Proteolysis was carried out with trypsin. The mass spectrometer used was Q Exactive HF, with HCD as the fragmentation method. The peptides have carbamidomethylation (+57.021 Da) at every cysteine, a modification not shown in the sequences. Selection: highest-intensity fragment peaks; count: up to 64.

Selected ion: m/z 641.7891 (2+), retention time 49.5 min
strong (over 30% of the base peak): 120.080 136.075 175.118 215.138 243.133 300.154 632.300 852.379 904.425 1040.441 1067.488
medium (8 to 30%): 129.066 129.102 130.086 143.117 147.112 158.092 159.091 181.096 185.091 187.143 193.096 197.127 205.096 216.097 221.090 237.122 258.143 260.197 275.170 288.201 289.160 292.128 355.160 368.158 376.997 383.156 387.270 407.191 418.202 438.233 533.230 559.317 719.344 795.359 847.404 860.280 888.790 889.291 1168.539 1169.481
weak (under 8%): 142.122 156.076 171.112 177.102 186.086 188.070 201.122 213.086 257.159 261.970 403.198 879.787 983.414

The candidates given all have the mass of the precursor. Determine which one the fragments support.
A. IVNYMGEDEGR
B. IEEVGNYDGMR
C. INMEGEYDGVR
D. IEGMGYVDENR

(D)
How many b and y ions match? 2 for A, 4 for B, 3 for C and 12 for D.

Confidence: 99%
Fragment matches: Imm-Y (136.075) | y9 (1040.441) | a2 (215.138) | y7 (852.379) | y1 (175.118) | b3 (300.154) | b2 (243.133) | y5 (632.300) | y10 (1169.481) | y3 (418.202) | y4 (533.230) | y6 (795.359) | y2 (289.160) | y1-NH3 (158.092) | int(GY) (221.090) | int(GY-CO) (193.096) | y8 (983.414)